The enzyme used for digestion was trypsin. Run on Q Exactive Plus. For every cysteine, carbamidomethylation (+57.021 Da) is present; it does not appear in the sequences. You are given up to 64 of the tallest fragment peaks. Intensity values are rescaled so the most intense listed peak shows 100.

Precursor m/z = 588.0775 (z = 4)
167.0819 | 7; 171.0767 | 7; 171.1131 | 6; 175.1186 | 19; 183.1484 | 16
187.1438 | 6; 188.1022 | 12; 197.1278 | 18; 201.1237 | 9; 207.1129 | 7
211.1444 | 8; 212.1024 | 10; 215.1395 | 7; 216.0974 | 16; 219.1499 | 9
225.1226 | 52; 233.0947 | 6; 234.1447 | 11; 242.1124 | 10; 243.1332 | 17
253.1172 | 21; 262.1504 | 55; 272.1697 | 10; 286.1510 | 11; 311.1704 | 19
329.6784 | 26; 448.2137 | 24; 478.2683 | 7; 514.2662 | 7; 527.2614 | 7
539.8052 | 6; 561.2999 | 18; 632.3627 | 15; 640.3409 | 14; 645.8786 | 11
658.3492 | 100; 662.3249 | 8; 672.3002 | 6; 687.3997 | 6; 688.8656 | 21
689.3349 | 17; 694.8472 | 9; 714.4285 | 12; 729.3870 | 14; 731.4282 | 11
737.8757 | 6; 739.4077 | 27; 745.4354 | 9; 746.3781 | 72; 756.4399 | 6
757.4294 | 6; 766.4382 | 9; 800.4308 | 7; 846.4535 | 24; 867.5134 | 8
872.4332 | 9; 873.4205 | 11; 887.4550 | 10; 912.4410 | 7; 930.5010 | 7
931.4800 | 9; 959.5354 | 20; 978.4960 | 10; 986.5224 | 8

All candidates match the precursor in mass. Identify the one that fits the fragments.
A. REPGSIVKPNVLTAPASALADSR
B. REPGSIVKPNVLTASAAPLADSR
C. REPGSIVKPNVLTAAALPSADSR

The answer is B.

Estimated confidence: 0.99
Assigned peaks:
y1 +R	175.12
y2 +S	262.15
y4 +AD	448.21
y5 +L	561.30
y6 +P	658.35
y6^2+	329.68
y7 +A	729.39
y8 +A	800.43
y9 +S	887.46
b2 +RE	286.15
b5 +PGS	527.26
b6 +I	640.34
b7 +V	739.41
b10^2+ +KPN	539.81
b12^2+ +VL	645.88
y4-NH3^2+	216.10
b4-NH3^2+	212.10
b13-H2O^2+	687.40
b15-H2O^2+	766.44
int. PL-CO	183.15
int. LT-CO	187.14
int. LT-H2O	197.13
int. SI	201.12
int. PL	211.14
int. LT	215.14
int. PGS	242.11
int. PNV	311.17